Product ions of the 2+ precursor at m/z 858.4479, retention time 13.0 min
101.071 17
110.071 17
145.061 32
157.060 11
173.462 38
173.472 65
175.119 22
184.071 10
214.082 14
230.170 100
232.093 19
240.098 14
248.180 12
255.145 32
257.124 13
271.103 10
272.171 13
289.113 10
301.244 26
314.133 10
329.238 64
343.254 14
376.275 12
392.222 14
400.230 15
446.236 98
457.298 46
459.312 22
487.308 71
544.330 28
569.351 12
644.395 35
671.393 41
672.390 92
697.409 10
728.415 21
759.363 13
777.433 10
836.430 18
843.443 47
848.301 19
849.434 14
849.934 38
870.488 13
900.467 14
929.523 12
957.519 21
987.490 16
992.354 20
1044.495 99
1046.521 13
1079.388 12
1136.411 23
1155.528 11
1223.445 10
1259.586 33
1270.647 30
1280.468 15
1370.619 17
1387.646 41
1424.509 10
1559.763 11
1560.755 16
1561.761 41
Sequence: [TMT6plex]-VQSQPTSPTDSSPR - very likely, 90%
Mods: a TMT 6/10/11-plex tag on the N-terminus | Error: +7.2 ppm | Backbone bonds with an ion: 9 of 13 | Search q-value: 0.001 | Protein: Putative universal stress protein (CTHT_0042380, G0SAI2) | Residues: 110-123 | Neutral mass: 1714.881 Da
Fragment annotation: 175.119: y1, 272.171: y2, 446.236: y4, 759.363: y7, 1044.495: y10, 1259.586: y12, 1387.646: y13, 329.238: b1, 457.298: b2, 544.330: b3, 672.390: b4, 870.488: b6, 957.519: b7, 1270.647: b10, 255.145: y2-NH3, 1155.528: y11-NH3, 1370.619: y13-NH3, 301.244: a1, 644.395: a4, 929.523: a7, 849.434: parent-H2O++, 849.934: parent-NH3++, 314.133: internal PTD, 101.071: imm. Q, 230.170: tag ion

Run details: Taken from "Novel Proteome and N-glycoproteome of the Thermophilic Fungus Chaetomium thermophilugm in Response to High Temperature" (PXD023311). The sample was prepared from Thermochaetoides thermophila. The sample: strain: CGMCC 3.17990; material: mycelium; medium: CCM medium; time: 3 days growth; temperature: 30, 50 and 55 °C mixed in one TMT set; fraction: 1. Digestion was done with trypsin. Data were collected with HCD fragmentation on Q Exactive Plus.